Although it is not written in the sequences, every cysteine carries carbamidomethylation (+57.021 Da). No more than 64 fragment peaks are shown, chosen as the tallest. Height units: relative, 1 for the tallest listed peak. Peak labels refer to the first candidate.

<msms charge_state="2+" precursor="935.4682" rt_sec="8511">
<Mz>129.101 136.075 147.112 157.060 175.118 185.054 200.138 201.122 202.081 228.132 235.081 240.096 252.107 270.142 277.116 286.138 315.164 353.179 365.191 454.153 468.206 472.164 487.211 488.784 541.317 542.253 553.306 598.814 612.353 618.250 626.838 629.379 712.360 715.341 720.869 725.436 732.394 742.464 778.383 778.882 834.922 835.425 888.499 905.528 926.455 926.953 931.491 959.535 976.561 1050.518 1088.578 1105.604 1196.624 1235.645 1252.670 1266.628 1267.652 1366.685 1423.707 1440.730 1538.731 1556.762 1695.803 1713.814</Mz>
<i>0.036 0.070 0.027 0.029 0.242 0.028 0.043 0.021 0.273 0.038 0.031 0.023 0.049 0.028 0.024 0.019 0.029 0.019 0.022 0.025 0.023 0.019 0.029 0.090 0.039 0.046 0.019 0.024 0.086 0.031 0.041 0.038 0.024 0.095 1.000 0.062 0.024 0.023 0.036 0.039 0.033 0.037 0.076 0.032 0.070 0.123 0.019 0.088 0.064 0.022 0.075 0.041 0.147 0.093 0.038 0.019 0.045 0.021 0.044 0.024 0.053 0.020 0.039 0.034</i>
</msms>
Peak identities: y1 175.118, y5 629.379, y6 742.464, y7 905.528, y8 976.561, y8 2+ 488.784, y9 1105.604, y9 2+ 553.306, y10 1252.670, y10 2+ 626.838, y12 1440.730, y12 2+ 720.869, y13 2+ 778.383, y14 2+ 834.922, b2 202.081, b3 315.164, b5 487.211, b6 618.250, b15 1695.803, y4-NH3 541.317, y5-NH3 612.353, y6-NH3 725.436, y7-NH3 888.499, y8-NH3 959.535, y9-NH3 1088.578, y10-NH3 1235.645, y11-NH3 1366.685, y12-NH3 1423.707, y12-NH3 2+ 712.360, y13-NH3 1538.731, b2-NH3 185.054, parent-H2O 2+ 926.455, parent-NH3 2+ 926.953, internal NI-CO 200.138, internal NI 228.132, internal FE 277.116, internal IDG 286.138, Imm-Y 136.075, y13 2+ isotope 778.882, y14 2+ isotope 835.425
Potential peptides:
* SNIDGMFEAYIANLRR [99%]
Modified residues: none; Molecular formula: C81H128N24O25S; Monoisotopic mass: 1868.9203 Da; Share of listed intensity explained: 79%; Measured neutral mass: 1868.922 Da; Order taken from the database: S1-N2, A12-R15

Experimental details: Sample origin: Sparus aurata. Recorded for this sample: material: skin mucus; treatment: hypoxia. Digestion was done with trypsin. Measured on Q Exactive.